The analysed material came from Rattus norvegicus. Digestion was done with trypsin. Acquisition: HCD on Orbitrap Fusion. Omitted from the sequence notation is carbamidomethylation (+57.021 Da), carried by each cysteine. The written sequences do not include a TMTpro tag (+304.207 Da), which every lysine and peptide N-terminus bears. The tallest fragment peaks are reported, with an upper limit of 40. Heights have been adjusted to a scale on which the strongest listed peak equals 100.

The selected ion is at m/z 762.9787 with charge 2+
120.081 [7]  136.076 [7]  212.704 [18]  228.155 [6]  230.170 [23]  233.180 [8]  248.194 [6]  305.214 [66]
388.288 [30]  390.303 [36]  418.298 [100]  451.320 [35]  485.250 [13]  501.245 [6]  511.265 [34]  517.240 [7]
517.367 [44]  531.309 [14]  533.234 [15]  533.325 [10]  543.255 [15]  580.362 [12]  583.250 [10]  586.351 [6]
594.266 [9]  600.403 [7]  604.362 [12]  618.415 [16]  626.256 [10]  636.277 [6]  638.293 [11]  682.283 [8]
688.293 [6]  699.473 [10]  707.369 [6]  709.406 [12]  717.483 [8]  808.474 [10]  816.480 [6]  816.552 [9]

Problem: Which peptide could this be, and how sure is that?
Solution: LVTVVEEK
How sure: secure
Other possibilities: none

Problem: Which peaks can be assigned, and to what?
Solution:
451.320	y1 +K
580.362	y2 +E
709.406	y3 +E
808.474	y4 +V
418.298	b1 +L
517.367	b2 +V
618.415	b3 +T
717.483	b4 +V
816.552	b5 +V
600.403	b3-H2O
699.473	b4-H2O
390.303	a1
305.214	tag ion

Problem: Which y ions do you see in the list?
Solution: y1, y2, y3 and y4.

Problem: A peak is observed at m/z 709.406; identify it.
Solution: Ion: y3. m/z: 709.406. Corresponds to the last 3 residues (EEK), charge 1+.

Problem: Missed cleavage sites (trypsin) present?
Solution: Count: 0.